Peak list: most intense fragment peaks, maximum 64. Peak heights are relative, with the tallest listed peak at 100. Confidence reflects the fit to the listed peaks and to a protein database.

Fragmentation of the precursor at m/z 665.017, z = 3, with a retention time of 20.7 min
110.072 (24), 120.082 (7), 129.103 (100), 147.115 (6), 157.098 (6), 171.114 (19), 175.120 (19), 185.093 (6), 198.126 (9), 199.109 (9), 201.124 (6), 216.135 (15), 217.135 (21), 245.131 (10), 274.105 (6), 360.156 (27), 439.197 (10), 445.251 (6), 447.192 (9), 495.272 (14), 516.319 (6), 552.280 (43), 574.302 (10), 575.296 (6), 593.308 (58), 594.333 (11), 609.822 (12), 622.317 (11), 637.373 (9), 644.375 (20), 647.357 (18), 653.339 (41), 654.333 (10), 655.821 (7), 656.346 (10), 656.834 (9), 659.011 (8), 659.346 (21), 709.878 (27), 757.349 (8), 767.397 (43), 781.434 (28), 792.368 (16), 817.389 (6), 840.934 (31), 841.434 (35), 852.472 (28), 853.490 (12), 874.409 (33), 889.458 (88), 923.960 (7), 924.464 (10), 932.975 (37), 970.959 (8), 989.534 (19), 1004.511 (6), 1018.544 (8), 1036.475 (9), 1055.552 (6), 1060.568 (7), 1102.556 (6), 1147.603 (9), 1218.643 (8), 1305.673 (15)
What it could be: {"KSPFDISASAHAHQELVR": 0.99}
Calculated mass: 1992.0177 Da
Explained intensity: 67%
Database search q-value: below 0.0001
Protein match: Ech hydrogenase subunit EchB (C3Y92_19030, A0A4P6I586)
Order not shown by the fragments: E15-V17
Fragment assignments:
- 175.12: y(1)
- 516.32: y(4)
- 644.38: y(5)
- 781.43: y(6)
- 852.47: y(7)
- 989.53: y(8)
- 495.27: y(8) 2+
- 1060.57: y(9)
- 1147.60: y(10)
- 574.30: y(10) 2+
- 1218.64: y(11)
- 609.82: y(11) 2+
- 1305.67: y(12)
- 653.34: y(12) 2+
- 709.88: y(13) 2+
- 767.40: y(14) 2+
- 840.93: y(15) 2+
- 889.46: y(16) 2+
- 593.31: y(16) 3+
- 932.98: y(17) 2+
- 622.32: y(17) 3+
- 216.14: b(2)
- 157.10: b(3) 2+
- 1004.51: b(10)
- 923.96: y(17)-H2O 2+
- 924.46: y(17)-NH3 2+
- 198.13: b(2)-H2O
- 199.11: b(2)-NH3
- 659.01: precursor-H2O 3+
- 659.35: precursor-NH3 3+
- 185.09: int(SP)
- 201.12: int(IS)
- 217.14: int(PF-CO)
- 245.13: int(PF)
- 360.16: int(PFD)
- 447.19: int(SPFD)
- 110.07: imm(H)
- 120.08: imm(F)
- 841.43: y(15) 2+ iso1

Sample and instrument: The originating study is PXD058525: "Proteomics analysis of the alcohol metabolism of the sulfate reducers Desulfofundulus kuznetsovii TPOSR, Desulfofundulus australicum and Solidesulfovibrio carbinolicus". Sample details: material: cells; genotype: wild type; treatment: electron donor: methanol; dose: 20 mM; medium: sulfate basal medium with cobalt and vitamin B12; time: mid-exponential phase. The proteins were cleaved with trypsin. The spectra come from Orbitrap Exploris 480, and fragmentation was by HCD.